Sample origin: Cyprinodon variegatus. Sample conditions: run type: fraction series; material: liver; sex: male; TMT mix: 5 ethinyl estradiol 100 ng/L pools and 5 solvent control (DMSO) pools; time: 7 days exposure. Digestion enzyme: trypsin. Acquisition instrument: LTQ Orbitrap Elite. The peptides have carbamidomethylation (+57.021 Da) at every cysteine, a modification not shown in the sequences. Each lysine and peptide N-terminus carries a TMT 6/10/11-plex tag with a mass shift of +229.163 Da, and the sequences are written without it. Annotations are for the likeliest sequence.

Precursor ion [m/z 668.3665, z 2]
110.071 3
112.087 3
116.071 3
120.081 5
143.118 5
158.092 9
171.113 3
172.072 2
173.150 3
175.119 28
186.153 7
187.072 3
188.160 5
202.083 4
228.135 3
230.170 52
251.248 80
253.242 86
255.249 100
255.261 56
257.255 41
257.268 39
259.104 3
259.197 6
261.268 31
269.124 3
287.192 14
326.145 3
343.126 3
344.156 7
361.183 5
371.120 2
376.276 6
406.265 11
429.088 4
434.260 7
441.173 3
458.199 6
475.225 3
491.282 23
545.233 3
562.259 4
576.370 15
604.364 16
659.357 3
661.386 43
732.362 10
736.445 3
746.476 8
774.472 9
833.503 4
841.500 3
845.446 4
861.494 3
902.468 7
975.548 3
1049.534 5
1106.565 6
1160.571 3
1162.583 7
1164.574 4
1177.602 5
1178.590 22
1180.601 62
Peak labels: y(1) at 175.119, y(3) at 361.183, y(4) at 475.225, y(5) at 562.259, y(7) at 732.362, y(8) at 845.446, y(9) at 902.468, y(10) at 1049.534, b(1) at 287.192, b(2) at 434.260, b(3) at 491.282, b(4) at 604.364, b(5) at 661.386, b(6) at 774.472, b(8) at 975.548, y(1)-NH3 at 158.092, y(3)-NH3 at 344.156, y(4)-NH3 at 458.199, y(5)-NH3 at 545.233, a(1) at 259.197, a(2) at 406.265, a(4) at 576.370, a(6) at 746.476, prec-H2O²⁺ at 659.357, GIG internal at 228.135, SNG internal at 259.104, immonium R-NH3 at 112.087, immonium F at 120.081, whole tag at 230.170
Best candidate: GFGIGISNGER
ID confidence: confident
Chemical formula: C55[13C]4H95N16[15N]O18 | Calculated monoisotopic mass: 1334.7146 Da | Intensity explained: 34% | Bonds covered: 9 of 10 | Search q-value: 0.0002 | Stretches of unproven order: G9-E10